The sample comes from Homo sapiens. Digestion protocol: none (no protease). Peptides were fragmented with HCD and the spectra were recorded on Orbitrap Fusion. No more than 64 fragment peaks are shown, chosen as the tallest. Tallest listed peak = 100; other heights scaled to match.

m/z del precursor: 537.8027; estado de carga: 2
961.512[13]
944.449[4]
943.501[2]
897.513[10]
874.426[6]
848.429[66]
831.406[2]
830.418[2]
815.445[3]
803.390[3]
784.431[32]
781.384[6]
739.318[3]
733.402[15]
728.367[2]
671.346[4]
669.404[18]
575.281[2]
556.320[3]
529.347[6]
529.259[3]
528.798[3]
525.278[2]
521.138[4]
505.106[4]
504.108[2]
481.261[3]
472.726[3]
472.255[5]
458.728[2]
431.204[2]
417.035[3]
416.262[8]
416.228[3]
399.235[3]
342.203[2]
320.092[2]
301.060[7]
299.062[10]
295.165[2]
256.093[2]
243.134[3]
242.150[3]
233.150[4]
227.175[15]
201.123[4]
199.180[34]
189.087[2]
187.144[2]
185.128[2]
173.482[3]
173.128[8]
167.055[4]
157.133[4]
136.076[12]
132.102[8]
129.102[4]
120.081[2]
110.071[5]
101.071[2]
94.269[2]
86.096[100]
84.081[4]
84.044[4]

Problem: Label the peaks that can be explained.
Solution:
mz,ion
86.096,imm L/I
848.429,y7
199.180,a2
784.431,y7-CH4SO
669.404,y6-CH4SO
227.175,b2
733.402,y6
961.512,y8
897.513,y8-CH4SO
132.102,y1
416.262,y3
529.347,y4
472.255,b8 2+
84.044,imm Q-NH3
481.261,y8 2+
528.798,prec-H2O 2+
815.445,b7
243.134,y2-NH3
399.235,y3-NH3
242.150,y2-H2O
943.501,b8
342.203,b3
830.418,y7-H2O
101.071,imm Q
831.406,y7-NH3
320.092,DGM[Oxidation] internal

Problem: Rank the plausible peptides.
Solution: ILDGM[Oxidation]IRQL
Reliability: 99%
Other contenders: n/a

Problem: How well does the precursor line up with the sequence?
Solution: Error in ppm: +0.5 (calculated m/z 537.8024).

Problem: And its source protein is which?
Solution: Bromodomain and WD repeat-containing protein 1 (BRWD1, Q9NSI6), residues 654 to 662.

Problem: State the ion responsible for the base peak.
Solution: m/z 86.096 is identified as imm L/I, representing the immonium ion of leucine or isoleucine.